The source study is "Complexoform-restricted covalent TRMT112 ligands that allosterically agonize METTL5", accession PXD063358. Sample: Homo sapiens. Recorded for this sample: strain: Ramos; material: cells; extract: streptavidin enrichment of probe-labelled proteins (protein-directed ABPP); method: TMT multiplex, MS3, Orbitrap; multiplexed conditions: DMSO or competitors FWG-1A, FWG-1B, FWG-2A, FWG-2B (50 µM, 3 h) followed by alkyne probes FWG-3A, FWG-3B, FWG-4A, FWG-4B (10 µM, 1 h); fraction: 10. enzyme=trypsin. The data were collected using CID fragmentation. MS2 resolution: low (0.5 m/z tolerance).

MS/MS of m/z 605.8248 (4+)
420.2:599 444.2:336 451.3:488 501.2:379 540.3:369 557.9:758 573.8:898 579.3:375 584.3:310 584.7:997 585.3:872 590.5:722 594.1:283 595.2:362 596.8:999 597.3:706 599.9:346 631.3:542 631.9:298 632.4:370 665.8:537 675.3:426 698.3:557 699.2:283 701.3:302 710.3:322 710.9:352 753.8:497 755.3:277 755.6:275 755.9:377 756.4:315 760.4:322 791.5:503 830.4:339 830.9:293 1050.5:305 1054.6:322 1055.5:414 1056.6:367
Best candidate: (tmtpro)-K(tmtpro)YTLFSASSEGQNHSR
P(correct): 99%
Other candidates: -
PTMs: a TMTpro tag on the N-terminus and a TMTpro tag on K1; Molecular formula: C93[13C]14H168N26[15N]4O33; Precursor mass error: -1.7 ppm; Intensity explained: 15%; Backbone bonds with an ion: 5 of 15; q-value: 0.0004; Protein's organism: Homo sapiens; Residues whose order the peaks leave open: K1-T3, F5-A7, S9-E10, G11-R16
Labelled peaks: 557.9: b4++ | 698.3: y6+ | 753.8: b8++ | 501.2: y9++ | 710.3: y13++ | 699.2: y6+ M+1